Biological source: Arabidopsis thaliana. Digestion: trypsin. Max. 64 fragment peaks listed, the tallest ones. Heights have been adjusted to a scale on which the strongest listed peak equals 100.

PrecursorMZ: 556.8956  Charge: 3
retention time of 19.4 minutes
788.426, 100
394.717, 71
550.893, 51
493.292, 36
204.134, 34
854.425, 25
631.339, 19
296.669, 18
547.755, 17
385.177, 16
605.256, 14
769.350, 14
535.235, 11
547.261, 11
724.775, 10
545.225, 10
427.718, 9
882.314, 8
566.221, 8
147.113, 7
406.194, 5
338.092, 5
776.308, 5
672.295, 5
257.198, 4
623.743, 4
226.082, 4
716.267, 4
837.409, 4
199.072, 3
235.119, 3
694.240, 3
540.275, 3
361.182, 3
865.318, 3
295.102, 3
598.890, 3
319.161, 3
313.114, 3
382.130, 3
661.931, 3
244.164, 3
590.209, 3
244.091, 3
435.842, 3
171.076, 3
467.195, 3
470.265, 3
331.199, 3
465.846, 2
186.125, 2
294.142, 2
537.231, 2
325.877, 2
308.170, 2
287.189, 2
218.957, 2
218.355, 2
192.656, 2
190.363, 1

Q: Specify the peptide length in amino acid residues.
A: 15 residues.

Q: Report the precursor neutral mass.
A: 1667.665 Da, calculated as (m/z − 1.00728) × 3.

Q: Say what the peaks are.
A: y1+ +K = 147.113, y2+ +G = 204.134, y3+ +N(+0.98) = 319.161, y4+ +S = 406.194, y5+ +E = 535.235, y6+ +H = 672.295, y7+ +P = 769.350, y7++ = 385.177, y11++ = 605.256, b2+ +EN = 244.091, y2-H2O+ = 186.125, b2-H2O+ = 226.082, b3-H2O+ = 313.114, b6-H2O+ = 694.240, b8-H2O+ = 882.314, precursor-H2O+++ = 550.893, internal PHESN(+0.98) = 566.221

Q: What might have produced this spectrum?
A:
1) ENSEHDSTPHESN(+0.98)GK [99%]

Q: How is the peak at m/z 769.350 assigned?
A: The m/z 769.350 peak is y7+, meaning the last 7 residues (PHESNGK), charge 1+.

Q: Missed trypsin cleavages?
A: It has none.

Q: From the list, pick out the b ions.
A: b2.

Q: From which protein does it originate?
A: CCHC-type domain-containing protein (AN1_LOCUS14673, A0A654FI58), residues 398 to 412 (not unique: other genes encoding it, 3).